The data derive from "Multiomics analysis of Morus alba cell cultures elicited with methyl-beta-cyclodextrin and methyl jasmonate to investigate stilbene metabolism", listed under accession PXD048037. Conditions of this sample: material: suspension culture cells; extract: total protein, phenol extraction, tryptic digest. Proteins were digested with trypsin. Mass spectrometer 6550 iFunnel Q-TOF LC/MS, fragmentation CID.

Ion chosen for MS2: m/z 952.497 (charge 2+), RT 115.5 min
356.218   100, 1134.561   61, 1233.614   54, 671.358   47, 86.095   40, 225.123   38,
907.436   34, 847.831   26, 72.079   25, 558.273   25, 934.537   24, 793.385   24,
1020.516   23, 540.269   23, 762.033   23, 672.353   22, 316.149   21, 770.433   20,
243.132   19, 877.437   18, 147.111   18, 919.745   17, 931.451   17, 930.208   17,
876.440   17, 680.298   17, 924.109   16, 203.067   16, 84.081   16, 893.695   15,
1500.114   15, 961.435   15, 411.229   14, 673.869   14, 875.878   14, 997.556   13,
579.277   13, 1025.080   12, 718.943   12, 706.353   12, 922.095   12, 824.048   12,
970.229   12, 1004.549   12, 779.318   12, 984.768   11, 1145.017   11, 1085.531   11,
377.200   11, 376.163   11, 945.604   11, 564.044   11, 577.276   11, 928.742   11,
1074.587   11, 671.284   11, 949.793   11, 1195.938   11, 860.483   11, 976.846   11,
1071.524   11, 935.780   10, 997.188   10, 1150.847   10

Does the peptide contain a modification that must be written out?
Yes, acetylation on the N-terminus.

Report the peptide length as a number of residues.
17 residues in total.

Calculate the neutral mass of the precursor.
The calculation (m/z − 1.00728) × 2 returns 1902.979 Da.

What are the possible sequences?
(+42.01)-SLLSDLVNLNLSDTTEK [0.99]

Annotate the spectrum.
356.218 b3+; 1134.561 y10+; 1233.614 y11+; 671.358 b6+; 86.095 imm(L/I); 225.123 b2-H2O+; 907.436 y8+; 72.079 imm(V); 558.273 b5+; 793.385 y7+; 1020.516 y9+; 540.269 b5-H2O+; 316.149 int(LSD); 770.433 b7+; 243.132 b2+; 147.111 y1+; 680.298 y6+; 203.067 int(SD); 84.081 imm(K-NH3); 673.869 y12++; 997.556 b9+; 377.200 y3+

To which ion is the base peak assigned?
The peak at m/z 356.218 is assigned to b3+, which represents the first 3 residues (SLL), charge 1+.

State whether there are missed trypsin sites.
There are none.

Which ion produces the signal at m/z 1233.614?
That peak, m/z 1233.614, is y11+: the last 11 residues (VNLNLSDTTEK), charge 1+.

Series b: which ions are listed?
b2, b3, b5, b6, b7 and b9.